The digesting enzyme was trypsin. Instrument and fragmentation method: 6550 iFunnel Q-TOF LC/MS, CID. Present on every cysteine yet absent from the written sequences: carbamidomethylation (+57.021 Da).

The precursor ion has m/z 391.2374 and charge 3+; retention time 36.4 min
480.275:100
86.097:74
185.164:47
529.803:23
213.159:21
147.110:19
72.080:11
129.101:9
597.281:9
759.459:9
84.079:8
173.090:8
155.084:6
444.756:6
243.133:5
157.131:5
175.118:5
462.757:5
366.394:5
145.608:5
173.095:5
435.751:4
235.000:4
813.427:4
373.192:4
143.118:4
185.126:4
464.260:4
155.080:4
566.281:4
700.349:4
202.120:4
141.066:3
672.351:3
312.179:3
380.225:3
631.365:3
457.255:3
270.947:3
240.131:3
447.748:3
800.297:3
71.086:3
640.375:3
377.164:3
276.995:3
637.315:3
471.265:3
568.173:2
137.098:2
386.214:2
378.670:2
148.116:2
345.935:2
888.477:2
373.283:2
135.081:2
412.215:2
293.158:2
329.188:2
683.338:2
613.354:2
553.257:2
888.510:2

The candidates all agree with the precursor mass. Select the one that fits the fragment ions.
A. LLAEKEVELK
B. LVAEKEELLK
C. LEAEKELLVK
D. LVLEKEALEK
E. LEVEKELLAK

The answer is B, LVAEKEELLK. Matched ions (b and y): 2 for A, 9 for B, 5 for C, 4 for D and 3 for E.

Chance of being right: 99%
Marked peaks: 147.110 y1+ +K | 373.283 y3+ +LL | 631.365 y5+ +EE | 759.459 y6+ +K | 888.510 y7+ +E | 444.756 y7++ | 480.275 y8++ +A | 529.803 y9++ +V | 213.159 b2+ +LV | 129.101 y1-H2O+ | 613.354 y5-H2O+ | 435.751 y7-H2O++ | 471.265 y8-H2O++ | 447.748 b8-H2O++ | 185.164 a2+ | 243.133 int EL | 72.080 imm(V) | 86.097 imm(L/I)